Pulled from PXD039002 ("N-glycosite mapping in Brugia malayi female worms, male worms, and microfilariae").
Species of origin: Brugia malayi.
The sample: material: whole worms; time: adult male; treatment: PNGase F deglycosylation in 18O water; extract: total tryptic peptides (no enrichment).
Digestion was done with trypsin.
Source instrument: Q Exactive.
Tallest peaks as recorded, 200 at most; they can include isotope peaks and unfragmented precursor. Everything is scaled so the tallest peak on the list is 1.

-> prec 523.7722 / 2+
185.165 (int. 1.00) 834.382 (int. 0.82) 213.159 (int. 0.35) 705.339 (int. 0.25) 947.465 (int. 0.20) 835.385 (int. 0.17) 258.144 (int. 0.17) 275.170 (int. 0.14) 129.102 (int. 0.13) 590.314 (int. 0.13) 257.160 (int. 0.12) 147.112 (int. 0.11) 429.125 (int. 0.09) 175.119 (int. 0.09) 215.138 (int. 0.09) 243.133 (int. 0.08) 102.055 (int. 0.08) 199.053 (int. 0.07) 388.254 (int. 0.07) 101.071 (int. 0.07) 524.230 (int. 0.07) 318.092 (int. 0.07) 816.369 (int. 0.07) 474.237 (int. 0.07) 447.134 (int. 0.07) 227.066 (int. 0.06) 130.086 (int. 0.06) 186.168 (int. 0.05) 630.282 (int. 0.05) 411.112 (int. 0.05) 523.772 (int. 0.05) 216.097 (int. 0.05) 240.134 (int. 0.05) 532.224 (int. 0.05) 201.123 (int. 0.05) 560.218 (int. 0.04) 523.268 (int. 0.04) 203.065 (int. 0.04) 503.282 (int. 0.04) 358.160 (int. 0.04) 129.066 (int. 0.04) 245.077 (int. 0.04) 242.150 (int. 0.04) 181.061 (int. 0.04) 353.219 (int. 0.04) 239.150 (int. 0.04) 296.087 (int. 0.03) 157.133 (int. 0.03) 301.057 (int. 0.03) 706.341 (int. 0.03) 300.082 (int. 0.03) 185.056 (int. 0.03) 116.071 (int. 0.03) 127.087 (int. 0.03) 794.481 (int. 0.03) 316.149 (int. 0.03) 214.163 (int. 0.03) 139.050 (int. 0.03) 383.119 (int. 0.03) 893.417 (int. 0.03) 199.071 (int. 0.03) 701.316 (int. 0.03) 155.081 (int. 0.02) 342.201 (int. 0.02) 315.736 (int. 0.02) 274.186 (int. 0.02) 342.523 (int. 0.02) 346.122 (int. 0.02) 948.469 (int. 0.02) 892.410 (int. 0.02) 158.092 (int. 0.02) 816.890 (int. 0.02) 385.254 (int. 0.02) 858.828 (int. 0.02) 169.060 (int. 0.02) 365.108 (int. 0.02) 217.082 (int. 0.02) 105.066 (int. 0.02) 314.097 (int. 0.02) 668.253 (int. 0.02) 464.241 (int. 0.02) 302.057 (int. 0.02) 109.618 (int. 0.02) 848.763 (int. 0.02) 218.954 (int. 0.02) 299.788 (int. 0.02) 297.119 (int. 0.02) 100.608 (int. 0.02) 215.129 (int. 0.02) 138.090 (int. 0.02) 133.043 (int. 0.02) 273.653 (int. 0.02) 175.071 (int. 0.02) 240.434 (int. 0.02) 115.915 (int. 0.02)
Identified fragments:
| m/z | ion |
|---|---|
| 147.112 | y1 |
| 275.170 | y2 |
| 388.254 | y3 |
| 503.282 | y4 |
| 590.314 | y5 |
| 705.339 | y6 |
| 834.382 | y7 |
| 947.465 | y8 |
| 474.237 | y8(2+) |
| 213.159 | b2 |
| 342.201 | b3 |
| 129.102 | y1-H2O |
| 130.086 | y1-NH3 |
| 257.160 | y2-H2O |
| 258.144 | y2-NH3 |
| 816.369 | y7-H2O |
| 185.165 | a2 |
| 523.772 | p(2+) |
| 175.071 | DS-CO internal |
| 185.056 | DS-H2O internal |
| 203.065 | DS internal |
| 215.138 | LE-CO internal |
| 217.082 | ED-CO internal |
| 227.066 | ED-H2O internal |
| 242.150 | IQ internal |
| 243.133 | LE internal |
| 245.077 | ED internal |
| 300.082 | DSD-H2O internal |
| 316.149 | SDI internal |
| 318.092 | DSD internal |
| 358.160 | LED internal |
| 447.134 | EDSD internal |
| 101.071 | imm(Q) |
| 102.055 | imm(E) |
| 186.168 | a2 13C |
| 214.163 | b2 13C |
| 706.341 | y6 13C |
| 835.385 | y7 13C |
| 948.469 | y8 13C |
Best hit: VLEDSDIQK
Reliability: 99%
Mods: none
Molecular formula: C44H75N11O18
Bond coverage: 8 of 8
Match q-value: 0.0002
Protein's organism: Brugia malayi
Neutral mass: 1045.530 Da
Residues the ladder does not order: none